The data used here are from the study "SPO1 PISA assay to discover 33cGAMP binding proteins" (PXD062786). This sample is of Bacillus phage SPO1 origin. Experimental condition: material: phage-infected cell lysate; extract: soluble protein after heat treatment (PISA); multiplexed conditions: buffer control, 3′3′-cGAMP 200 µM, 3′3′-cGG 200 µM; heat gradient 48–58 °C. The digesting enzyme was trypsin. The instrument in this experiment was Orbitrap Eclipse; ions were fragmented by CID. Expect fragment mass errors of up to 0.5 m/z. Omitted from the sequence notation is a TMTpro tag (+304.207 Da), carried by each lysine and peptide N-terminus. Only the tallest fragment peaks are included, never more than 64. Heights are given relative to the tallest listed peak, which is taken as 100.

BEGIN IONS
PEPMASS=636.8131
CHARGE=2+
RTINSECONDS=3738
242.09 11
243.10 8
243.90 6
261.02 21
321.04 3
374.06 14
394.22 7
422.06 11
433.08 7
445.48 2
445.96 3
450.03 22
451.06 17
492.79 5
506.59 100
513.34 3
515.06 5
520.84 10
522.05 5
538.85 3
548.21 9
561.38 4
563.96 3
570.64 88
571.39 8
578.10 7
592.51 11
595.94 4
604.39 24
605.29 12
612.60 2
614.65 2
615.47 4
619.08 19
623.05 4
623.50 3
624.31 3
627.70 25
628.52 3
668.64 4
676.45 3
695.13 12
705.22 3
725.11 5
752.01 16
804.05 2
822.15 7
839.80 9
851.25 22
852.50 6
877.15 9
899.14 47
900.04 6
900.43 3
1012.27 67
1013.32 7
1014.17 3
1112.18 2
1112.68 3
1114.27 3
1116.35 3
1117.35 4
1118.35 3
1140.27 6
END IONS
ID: QDFGM[+15.9949]IQN - confident, 99%
Modifications: oxidation on M5
Chemical formula: C48[13C]7H86N12[15N]2O18S
Calculated monoisotopic mass: 1271.6141 Da
Intensity explained: 36%
Cleavages seen: 7 of 7
Neutral mass: 1271.612 Da
Specificity: one end was not made by the enzyme
Order not fixed by the main ion series: none
Annotation: b6 (1012.27), b5 (899.14), p-H2O 2+ (627.70), y2 (261.02), b4 (752.01), y3 (374.06), b3 (695.13), y4 (520.84), b2 (548.21), b6 13C (1013.32), y5 (578.10), b1 (433.08), y7-H2O (822.15), b7 (1140.27), b5 13C (900.04), y6 (725.11)